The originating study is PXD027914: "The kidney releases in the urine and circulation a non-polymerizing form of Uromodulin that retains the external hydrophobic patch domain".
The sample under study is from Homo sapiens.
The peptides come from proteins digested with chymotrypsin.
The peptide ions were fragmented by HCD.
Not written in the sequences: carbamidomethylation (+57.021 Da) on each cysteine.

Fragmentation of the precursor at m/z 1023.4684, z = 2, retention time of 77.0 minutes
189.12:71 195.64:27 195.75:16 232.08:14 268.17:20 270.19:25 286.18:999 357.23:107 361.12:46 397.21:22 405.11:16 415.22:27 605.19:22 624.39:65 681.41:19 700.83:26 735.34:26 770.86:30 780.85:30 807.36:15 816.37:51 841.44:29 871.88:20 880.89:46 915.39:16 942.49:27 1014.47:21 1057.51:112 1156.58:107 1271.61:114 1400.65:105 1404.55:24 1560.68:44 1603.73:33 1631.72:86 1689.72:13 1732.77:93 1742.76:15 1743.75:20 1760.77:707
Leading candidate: RLSPGLGCTDVDECAEPGL, probability 99%
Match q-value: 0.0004; Protein: Uromodulin (UMOD, P07911); Residues: 99-117; Protein's organism: Homo sapiens; Observed mass: 2044.922 Da
Peak assignments: 286.18 y3; 1760.77 b16; 1271.61 b12; 1057.51 b10; 357.23 b3; 1156.58 b11; 1400.65 b13; 1732.77 a16; 1631.72 b15; 189.12 y2; 624.39 b6; 816.37 b15 2+; 361.12 int ECA; 880.89 b16 2+; 1560.68 b14; 1603.73 a15; 780.85 b14 2+; 841.44 b8; 415.22 y4; 942.49 b9; 700.83 b13 2+; 270.19 b2; 1404.55 y13-H2O; 397.21 y4-H2O; 1014.47 parent-H2O 2+; 268.17 y3-H2O; 871.88 b16-H2O 2+; 1743.75 b16-NH3; 681.41 b7; 405.11 int DEC; 807.36 b15-H2O 2+; 1742.76 b16-H2O; 232.08 int CA; 1689.72 y16